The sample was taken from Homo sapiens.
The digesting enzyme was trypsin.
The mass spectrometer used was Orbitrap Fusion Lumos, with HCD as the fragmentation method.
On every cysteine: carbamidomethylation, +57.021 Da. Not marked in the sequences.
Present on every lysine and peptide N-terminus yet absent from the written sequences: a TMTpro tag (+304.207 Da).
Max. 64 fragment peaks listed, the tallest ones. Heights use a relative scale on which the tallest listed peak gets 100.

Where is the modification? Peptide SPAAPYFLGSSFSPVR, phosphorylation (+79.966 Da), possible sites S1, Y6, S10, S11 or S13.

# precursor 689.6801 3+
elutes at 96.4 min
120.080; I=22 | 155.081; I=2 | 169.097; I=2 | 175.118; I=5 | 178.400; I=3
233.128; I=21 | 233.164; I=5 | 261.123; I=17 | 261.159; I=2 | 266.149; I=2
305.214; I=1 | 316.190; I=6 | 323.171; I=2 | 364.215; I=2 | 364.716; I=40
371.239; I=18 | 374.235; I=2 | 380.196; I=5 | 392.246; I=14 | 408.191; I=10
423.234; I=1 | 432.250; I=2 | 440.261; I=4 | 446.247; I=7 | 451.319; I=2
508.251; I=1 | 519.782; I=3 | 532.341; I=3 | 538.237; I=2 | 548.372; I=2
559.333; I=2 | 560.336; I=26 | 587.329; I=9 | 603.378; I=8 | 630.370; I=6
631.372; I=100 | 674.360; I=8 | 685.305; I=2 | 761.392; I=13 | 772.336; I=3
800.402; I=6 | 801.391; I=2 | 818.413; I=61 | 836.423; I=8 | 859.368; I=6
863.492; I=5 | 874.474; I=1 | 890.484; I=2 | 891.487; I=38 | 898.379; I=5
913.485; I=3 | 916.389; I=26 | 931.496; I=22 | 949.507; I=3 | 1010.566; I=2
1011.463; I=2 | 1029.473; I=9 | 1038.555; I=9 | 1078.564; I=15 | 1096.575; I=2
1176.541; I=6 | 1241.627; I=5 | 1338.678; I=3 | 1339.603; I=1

The fragment evidence, y4 at 538.237 and y5 at 685.305, agrees with S13 but not with S11. Fits S13, not S10: y4 at 538.237, y5 at 685.305 and y6 at 772.336. Agreement with b6 at 891.487, y8 at 916.389 and b7 at 1038.555 is found for S13 but not for Y6. Site: S13. Peptide: SPAAPYFLGSSFS[+79.9663]PVR.

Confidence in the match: 99%
Assignments:
m/z 120.080: immonium F
m/z 169.097: internal-PA
m/z 175.118: y1
m/z 233.128: internal-PY-28
m/z 233.164: internal-FL-28
m/z 261.123: internal-PY
m/z 261.159: internal-FL
m/z 305.214: intact tag
m/z 371.239: y3
m/z 392.246: b1
m/z 408.191: internal-PYF
m/z 440.261: y4-98
m/z 532.341: a3
m/z 538.237: y4
m/z 560.336: b3
m/z 587.329: y5-98
m/z 603.378: a4
m/z 631.372: b4
m/z 674.360: y6-98
m/z 685.305: y5
m/z 761.392: y7-98
m/z 772.336: y6
m/z 818.413: y8-98
m/z 859.368: y7
m/z 863.492: a6
m/z 891.487: b6
m/z 898.379: y8-18
m/z 916.389: y8
m/z 931.496: y9-98
m/z 1010.566: a7
m/z 1011.463: y9-18
m/z 1029.473: y9
m/z 1038.555: b7
m/z 1078.564: y10-98
m/z 1176.541: y10
m/z 1241.627: y11-98
m/z 1338.678: y12-98
m/z 1339.603: y11